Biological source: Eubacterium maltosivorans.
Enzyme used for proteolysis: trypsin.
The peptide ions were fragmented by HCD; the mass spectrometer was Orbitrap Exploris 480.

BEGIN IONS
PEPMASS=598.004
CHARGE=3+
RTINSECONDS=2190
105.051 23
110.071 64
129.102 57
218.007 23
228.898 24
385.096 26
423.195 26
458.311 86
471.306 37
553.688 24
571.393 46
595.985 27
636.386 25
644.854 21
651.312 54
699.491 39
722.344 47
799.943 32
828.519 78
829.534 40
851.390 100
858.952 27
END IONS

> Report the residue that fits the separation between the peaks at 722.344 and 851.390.
For a gap of 129.046, the match is glutamate (E), with residue mass 129.043.

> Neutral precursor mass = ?
From (m/z − 1.00728) × 3 we get 1790.990 Da.

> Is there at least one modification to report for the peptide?
No.

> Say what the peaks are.
458.311 = y4; 571.393 = y5; 699.491 = y6; 828.519 = y7; 471.306 = y8++; 423.195 = b4; 651.312 = b6; 722.344 = b7; 851.390 = b8; 110.071 = imm(H)

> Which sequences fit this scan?
HGDIVEAEIEKIGILR (prob. 99%)